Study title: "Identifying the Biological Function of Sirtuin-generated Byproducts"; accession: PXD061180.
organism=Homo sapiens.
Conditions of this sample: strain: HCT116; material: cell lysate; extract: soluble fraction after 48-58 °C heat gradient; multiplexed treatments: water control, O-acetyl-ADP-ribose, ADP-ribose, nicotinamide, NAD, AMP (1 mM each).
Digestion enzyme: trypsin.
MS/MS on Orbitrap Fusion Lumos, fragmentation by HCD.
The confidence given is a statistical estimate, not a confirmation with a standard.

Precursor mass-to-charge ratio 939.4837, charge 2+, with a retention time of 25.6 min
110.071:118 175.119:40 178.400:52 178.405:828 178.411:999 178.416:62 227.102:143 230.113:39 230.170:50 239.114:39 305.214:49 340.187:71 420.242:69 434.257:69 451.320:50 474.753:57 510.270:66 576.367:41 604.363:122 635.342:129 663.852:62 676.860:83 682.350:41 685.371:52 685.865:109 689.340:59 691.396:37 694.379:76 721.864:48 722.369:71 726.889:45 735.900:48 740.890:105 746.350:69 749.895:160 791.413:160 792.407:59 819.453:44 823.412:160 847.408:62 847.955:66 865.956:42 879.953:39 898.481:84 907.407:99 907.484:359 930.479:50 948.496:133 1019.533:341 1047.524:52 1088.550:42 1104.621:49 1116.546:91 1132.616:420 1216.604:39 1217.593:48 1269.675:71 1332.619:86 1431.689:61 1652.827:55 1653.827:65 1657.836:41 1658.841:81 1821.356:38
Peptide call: (+304.21)-EGISQEALHTQM(+15.99)LT
Reliability: confident, 99%
Next best: none
PTMs: a TMTpro tag on the N-terminus and oxidation on M12 | Formula: C73[13C]7H133N19[15N]2O28S | Precursor mass error: +0.2 ppm | From protein: Talin-1 (TLN1, Q9Y490) | Residues: 1691-1704
Fragment ions: 110.07 [imm H] | 305.21 [tag ion] | 434.26 [b1+] | 576.37 [a3+] | 604.36 [b3+] | 635.34 [b9++] | 676.86 [b10-H2O++] | 682.35 [y6-CH4SO+] | 685.87 [b10++] | 691.40 [b4+] | 740.89 [b11-H2O++] | 746.35 [y6+] | 749.90 [b11++] | 819.45 [b5+] | 823.41 [b12++] | 879.95 [b13++] | 907.48 [parent-CH4SO++] | 930.48 [y8+] | 948.50 [b6+] | 1019.53 [b7+] | 1104.62 [a8+] | 1132.62 [b8+] | 1269.68 [b9+]